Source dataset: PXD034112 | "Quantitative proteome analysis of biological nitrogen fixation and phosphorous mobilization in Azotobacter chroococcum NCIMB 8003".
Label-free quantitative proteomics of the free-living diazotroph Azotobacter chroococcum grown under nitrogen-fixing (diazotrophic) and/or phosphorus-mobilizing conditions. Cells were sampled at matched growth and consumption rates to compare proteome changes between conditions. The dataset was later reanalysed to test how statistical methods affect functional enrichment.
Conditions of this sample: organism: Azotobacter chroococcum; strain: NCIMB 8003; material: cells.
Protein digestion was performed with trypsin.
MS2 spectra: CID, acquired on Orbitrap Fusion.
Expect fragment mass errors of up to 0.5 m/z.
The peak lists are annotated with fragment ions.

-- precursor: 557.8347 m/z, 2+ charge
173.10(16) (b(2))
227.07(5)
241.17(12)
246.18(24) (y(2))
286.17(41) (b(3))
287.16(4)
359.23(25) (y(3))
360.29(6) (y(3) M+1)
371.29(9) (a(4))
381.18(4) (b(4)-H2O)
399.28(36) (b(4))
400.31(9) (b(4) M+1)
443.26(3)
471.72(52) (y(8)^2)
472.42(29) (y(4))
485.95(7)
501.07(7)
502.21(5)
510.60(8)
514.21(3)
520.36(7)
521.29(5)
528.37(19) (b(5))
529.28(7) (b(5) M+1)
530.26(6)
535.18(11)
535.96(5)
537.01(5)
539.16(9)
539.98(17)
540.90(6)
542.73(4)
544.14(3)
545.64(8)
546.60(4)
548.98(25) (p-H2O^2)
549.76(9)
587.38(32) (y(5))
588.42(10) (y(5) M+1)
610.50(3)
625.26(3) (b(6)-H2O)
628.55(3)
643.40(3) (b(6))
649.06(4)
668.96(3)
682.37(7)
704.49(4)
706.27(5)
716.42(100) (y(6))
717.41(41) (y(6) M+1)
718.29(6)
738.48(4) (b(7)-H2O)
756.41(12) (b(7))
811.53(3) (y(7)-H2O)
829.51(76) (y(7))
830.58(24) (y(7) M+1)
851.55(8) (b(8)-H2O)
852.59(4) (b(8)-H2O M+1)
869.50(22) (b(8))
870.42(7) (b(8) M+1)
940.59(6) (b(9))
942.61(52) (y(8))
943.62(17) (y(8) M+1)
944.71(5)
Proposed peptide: TALLEDLLAR
Reliability: 0.99
Chemical formula: C49H87N13O16; Mass error: +13.9 ppm; Measured neutral mass: 1113.655 Da